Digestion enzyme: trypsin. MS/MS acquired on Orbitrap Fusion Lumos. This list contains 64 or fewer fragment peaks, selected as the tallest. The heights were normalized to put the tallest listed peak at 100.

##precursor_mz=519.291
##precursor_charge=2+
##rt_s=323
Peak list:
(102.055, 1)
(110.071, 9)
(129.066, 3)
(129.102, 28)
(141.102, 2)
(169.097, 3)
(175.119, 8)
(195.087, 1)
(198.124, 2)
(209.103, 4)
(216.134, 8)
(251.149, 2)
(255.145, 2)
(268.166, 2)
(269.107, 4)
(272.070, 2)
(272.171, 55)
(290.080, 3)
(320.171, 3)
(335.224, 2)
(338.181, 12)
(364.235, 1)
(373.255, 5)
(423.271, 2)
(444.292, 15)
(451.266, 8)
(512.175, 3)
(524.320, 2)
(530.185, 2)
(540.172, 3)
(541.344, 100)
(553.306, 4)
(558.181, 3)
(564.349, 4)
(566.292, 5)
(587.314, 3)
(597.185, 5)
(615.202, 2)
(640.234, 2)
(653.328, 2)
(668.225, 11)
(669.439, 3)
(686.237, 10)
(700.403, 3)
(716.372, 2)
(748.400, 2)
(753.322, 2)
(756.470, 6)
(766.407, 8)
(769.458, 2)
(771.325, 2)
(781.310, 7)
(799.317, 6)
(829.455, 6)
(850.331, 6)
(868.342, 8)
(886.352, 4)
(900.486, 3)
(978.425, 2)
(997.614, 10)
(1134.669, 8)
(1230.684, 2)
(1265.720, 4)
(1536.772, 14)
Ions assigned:
ion	m/z
y_2	272.17
b_3	338.18
imm H	110.07
b_7	766.41
y_1	175.12
b_4	451.27
b_5	564.35
y_6	700.40
b_3-H2O	320.17
y_5	587.31
b_7-H2O	748.40
a_4	423.27
y_2-NH3	255.15
HII internal	364.24
Proposed peptide: ISHIISDPR
Confidence in the match: probable
Close rivals: nothing close
Backbone bonds with an ion: 5 of 8
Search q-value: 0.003
Residues whose order the peaks leave open: I1-H3, S6-D7